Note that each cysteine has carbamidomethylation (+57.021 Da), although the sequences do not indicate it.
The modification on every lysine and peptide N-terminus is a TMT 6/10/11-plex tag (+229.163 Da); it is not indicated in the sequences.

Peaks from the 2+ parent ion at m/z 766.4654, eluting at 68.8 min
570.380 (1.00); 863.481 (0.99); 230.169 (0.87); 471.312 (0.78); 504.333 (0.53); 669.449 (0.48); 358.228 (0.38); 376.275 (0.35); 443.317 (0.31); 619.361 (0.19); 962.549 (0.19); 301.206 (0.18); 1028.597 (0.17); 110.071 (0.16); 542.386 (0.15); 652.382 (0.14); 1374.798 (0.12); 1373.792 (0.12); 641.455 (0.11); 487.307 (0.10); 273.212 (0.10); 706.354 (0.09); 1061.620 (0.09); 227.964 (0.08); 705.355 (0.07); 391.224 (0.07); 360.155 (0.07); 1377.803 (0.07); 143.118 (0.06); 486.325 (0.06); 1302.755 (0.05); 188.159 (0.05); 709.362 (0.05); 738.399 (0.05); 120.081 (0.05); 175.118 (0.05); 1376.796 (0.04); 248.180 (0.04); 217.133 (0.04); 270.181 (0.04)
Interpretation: AGIVVPFDQK (confidence 99%)
Mods: only the fixed ones
Formula: C66[13C]8H120N14[15N]2O18
Error: -0.9 ppm
Backbone bonds with an ion: 8 of 9
Protein's organism: Drosophila melanogaster
Order taken from the database: P6-F7
Peak assignments: 376.275: y1 +K | 504.333: y2 +Q | 619.361: y3 +D | 863.481: y5 +PF | 962.549: y6 +V | 1061.620: y7 +V | 301.206: b1 +A | 358.228: b2 +G | 471.312: b3 +I | 570.380: b4 +V | 669.449: b5 +V | 1028.597: b8 +PFD | 486.325: y2-H2O | 487.307: y2-NH3 | 273.212: a1 | 443.317: a3 | 542.386: a4 | 641.455: a5 | 270.181: internal-GIV | 360.155: internal-PFD | 120.081: Imm-F | 230.169: tag ion

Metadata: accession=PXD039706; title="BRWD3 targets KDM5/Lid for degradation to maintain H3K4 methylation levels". Sample organism: Drosophila melanogaster. Recorded for this sample: material: embryos; time: 18-24 h after egg laying; extract: anti-HA immunoprecipitation; mixed conditions: BRWD3-HA IP and Oregon-R control IP, 3 replicates each. enzyme=trypsin. MS instrument: Orbitrap Fusion | fragmentation: HCD.